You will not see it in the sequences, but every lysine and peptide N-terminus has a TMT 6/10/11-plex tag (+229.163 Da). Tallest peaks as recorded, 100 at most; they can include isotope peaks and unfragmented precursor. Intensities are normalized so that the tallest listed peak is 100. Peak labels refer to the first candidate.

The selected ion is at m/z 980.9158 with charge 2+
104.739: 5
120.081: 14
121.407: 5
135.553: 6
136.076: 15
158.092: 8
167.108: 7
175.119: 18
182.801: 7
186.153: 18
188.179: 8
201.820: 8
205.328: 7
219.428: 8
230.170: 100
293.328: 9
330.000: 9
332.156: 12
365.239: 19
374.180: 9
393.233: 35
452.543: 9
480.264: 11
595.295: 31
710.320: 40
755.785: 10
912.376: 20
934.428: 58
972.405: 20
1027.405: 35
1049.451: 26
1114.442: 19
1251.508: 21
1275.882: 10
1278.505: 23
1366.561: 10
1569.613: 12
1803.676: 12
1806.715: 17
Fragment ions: 120.081 [Imm-F] | 136.076 [Imm-Y] | 158.092 [y1-NH3] | 175.119 [y1] | 230.170 [whole tag] | 332.156 [y3-NH3] | 365.239 [a1] | 393.233 [b1] | 480.264 [b2] | 595.295 [b3] | 710.320 [b4] | 912.376 [b6] | 934.428 [y8] | 972.405 [precursor-NH3^2] | 1027.405 [b7] | 1049.451 [y9] | 1114.442 [b8] | 1251.508 [y11]
Candidates:
1) YSDDSDDSYFTSSSR (prob. 0.99)
Calculated mass: 1959.8173 Da; Error: -0.1 ppm; Matched intensity: 71%; Bond coverage: 8 of 14; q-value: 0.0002; Neutral mass: 1959.817 Da; Residues the ladder does not order: S5-D6, Y9-S14

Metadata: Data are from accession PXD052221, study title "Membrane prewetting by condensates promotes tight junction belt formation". Source organism: Canis lupus familiaris. Digestion was done with trypsin. MS/MS acquired on Orbitrap Fusion Lumos.